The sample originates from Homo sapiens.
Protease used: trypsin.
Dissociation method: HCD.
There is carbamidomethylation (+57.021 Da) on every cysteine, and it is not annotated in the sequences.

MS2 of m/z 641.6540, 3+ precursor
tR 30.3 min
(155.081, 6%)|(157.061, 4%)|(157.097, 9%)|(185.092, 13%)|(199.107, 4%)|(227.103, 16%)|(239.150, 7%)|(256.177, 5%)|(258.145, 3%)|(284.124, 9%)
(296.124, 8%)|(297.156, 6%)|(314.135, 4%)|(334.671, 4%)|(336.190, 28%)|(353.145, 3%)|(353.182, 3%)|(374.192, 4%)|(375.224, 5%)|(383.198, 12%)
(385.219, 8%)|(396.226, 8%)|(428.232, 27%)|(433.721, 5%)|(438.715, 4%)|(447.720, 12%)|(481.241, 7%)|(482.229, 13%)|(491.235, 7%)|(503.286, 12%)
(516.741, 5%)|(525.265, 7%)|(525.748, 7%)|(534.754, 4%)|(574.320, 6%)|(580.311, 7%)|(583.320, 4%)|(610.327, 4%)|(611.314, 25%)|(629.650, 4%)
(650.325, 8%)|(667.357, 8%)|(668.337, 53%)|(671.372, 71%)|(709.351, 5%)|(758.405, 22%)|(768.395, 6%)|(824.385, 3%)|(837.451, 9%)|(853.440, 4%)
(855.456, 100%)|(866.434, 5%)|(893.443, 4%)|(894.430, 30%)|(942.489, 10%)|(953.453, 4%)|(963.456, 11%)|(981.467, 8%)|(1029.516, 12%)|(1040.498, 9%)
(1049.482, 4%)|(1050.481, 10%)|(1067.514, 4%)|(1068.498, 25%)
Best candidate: VRQ(+0.98)PEGPESSPSPAGAVEK, secure, 99%
Modified residues: deamidation on Q3; Precursor mass error: +1.1 ppm; Intensity explained: 90%; Bonds covered: 13 of 18; Precursor neutral mass: 1921.940 Da; Stretches of unproven order: V1-R2, P4-E5, G15-A16, V17-K19
Assignments:
int GP: 155.081
int SP-CO: 157.097
int SP: 185.092
int Q(+0.98)P-CO: 199.107
int Q(+0.98)P: 227.103
b2-NH3: 239.150
b2: 256.177
y2-H2O: 258.145
int PEG: 284.124
int PES-H2O: 296.124
b5-H2O 2+: 297.156
int PES: 314.135
b6 2+: 334.671
y7 2+: 336.190
int PSPA: 353.182
b7-H2O 2+: 374.192
y3: 375.224
b7 2+: 383.198
b3: 385.219
int PAGAV: 396.226
y9 2+: 428.232
b8-H2O 2+: 438.715
b8 2+: 447.720
int PSPAGA: 481.241
b9-H2O 2+: 482.229
b9 2+: 491.235
y5: 503.286
int PAGAVE: 525.265
b10-H2O 2+: 525.748
b10 2+: 534.754
y6: 574.320
a5: 583.320
b5: 611.314
b6-H2O: 650.325
b6: 668.337
y7: 671.372
y8: 758.405
y9-H2O: 837.451
y9: 855.456
a8: 866.434
b8: 894.430
y10: 942.489
b9-H2O: 963.456
b9: 981.467
y11: 1029.516
a10: 1040.498
b10-H2O: 1050.481
b10: 1068.498